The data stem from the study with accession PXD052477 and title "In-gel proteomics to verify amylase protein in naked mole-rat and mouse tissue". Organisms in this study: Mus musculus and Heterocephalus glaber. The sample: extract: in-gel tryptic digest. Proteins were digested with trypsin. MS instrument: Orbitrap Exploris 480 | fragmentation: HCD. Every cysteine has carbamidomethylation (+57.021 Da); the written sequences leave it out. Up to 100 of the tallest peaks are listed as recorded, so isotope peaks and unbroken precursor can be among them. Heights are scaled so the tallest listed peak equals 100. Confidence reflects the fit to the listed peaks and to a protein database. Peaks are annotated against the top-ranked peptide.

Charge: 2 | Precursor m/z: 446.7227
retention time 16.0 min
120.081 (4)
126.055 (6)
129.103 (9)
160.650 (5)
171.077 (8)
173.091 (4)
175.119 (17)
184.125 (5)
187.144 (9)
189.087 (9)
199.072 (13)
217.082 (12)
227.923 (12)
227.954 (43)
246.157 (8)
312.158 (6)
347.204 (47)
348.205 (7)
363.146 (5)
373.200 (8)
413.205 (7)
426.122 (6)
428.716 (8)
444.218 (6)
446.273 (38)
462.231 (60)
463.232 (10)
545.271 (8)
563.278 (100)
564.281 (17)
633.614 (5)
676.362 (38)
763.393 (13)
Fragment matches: 175.12 y1 +R | 246.16 y2 +A | 347.20 y3 +T | 462.23 y4 +D | 563.28 y5 +T | 676.36 y6 +L | 763.39 y7 +S | 217.08 b2 +ES | 444.22 y4-H2O | 545.27 y5-H2O | 373.20 y7-H2O 2+ | 199.07 b2-H2O | 312.16 b3-H2O | 413.21 b4-H2O | 189.09 a2 | 173.09 TA internal | 348.21 y3 isotope | 463.23 y4 isotope | 564.28 y5 isotope
Potential peptides: {"ESLTDTAR": "confident"}
Mods: none
Elemental formula: C35H61N11O16
Calculated mass: 891.4298 Da
Matched intensity: 70%
Bond coverage: 7 of 7
Neutral mass: 891.431 Da
Specificity: one end was not made by the enzyme
Stretches of unproven order: none